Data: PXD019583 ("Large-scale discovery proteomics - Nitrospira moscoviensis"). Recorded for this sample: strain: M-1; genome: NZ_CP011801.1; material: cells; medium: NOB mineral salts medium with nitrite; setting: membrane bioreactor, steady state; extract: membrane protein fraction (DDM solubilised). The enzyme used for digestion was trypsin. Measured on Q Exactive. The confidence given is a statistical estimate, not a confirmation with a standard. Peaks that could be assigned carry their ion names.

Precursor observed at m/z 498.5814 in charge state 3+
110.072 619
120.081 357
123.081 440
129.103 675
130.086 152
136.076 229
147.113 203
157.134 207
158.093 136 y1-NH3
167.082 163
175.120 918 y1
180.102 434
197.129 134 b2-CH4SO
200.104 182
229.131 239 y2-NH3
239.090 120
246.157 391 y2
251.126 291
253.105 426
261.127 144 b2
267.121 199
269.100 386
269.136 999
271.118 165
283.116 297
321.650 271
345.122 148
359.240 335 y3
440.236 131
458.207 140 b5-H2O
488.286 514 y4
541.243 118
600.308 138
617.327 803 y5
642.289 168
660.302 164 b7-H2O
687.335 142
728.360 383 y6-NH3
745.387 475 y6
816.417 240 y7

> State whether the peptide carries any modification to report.
Yes. To report: oxidation on M2.

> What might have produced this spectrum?
LM(ox)GGTTTAQEEIAR [very high, 99%]

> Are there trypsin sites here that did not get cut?
No missed cleavages.

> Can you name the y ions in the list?
y1, y2, y3, y4, y5, y6 and y7.